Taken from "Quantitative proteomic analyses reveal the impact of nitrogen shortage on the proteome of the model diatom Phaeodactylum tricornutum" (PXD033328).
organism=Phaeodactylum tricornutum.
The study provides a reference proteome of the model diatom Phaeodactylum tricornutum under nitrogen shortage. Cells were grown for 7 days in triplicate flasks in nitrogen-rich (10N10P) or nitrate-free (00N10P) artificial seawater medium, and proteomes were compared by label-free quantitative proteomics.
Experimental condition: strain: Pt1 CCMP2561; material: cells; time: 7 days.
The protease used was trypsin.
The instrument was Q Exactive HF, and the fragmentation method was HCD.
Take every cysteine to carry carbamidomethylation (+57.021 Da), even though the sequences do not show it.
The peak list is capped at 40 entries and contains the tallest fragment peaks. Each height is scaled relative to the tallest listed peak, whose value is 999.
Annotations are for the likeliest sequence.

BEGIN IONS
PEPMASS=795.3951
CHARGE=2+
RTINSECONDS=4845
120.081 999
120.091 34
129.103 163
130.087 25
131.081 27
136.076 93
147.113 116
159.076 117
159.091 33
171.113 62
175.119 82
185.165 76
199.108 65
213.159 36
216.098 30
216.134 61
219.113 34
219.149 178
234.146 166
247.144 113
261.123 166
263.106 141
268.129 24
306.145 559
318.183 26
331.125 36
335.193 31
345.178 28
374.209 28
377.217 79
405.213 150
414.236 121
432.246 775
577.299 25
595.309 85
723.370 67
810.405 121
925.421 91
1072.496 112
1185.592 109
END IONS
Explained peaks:
ion	m/z
imm. F	120.081
y1-H2O	129.103
y1-NH3	130.087
a2	131.081
imm. Y	136.076
y1	147.113
b2	159.076
internal PT-CO	171.113
internal VL-CO	185.165
internal PT	199.108
internal VL	213.159
internal SGA	216.098
y2-H2O	216.134
internal AF	219.113
internal FV-CO	219.149
y2	234.146
internal FV	247.144
internal YP	261.123
b3	306.145
internal AFV	318.183
internal N[Deamidated]SGA	331.125
y3	335.193
a4	377.217
b4	405.213
y4-H2O	414.236
y4	432.246
y5-H2O	577.299
y5	595.309
y7	723.370
y8	810.405
y9	925.421
y10	1072.496
Proposed peptide: SAFVLFN[Deamidated]SGAYPTSK, 99%
Elemental formula: C74H108N16O23
Theoretical neutral mass: 1588.7773 Da
Explained intensity: 91%
Bond coverage: 12 of 14
Source protein: Photosystem II Psb31 protein domain-containing protein (PTTT1_LOCUS8987, A0A8J9SXJ5)
Protein positions: 73-87